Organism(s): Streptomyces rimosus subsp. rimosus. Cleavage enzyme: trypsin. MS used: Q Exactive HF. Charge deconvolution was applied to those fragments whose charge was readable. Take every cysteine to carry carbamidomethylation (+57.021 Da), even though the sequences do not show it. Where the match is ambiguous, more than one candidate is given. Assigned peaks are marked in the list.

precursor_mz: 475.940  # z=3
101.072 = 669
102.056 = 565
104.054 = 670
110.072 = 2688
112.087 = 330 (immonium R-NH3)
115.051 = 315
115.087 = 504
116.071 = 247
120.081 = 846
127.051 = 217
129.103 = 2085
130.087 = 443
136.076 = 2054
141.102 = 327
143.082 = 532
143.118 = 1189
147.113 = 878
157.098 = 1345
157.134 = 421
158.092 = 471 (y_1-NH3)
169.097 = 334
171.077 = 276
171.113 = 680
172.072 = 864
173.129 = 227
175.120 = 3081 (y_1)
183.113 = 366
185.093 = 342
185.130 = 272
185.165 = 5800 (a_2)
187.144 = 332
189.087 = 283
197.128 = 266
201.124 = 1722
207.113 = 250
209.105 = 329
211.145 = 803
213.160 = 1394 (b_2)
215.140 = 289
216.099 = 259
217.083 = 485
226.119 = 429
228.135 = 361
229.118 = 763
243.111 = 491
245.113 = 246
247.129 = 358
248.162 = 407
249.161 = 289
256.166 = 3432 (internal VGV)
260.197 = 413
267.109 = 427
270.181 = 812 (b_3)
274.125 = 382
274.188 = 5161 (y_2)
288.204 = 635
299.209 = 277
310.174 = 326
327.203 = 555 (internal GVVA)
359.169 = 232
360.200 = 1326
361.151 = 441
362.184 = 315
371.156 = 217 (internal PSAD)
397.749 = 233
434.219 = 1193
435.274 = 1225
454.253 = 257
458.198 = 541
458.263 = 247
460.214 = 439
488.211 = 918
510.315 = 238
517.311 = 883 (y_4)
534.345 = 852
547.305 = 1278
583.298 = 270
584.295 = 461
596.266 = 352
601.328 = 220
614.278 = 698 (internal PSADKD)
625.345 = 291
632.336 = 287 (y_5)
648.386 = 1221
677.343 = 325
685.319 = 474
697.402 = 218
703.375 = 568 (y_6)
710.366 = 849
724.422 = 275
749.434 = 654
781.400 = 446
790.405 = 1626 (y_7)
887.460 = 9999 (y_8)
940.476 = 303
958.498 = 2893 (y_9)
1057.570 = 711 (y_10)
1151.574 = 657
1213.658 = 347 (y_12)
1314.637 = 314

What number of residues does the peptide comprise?
A total of 14 residues.

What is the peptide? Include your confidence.
LVGVVAPSADKDVR
Estimated confidence: very high
Could also be: none found

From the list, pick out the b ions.
b2 and b3.

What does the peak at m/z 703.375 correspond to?
m/z 703.375 is labelled y_6, which refers to the last 6 residues (ADKDVR), charge 1+.

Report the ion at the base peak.
The ion at m/z 887.460 is y_8, corresponding to the last 8 residues (PSADKDVR), charge 1+.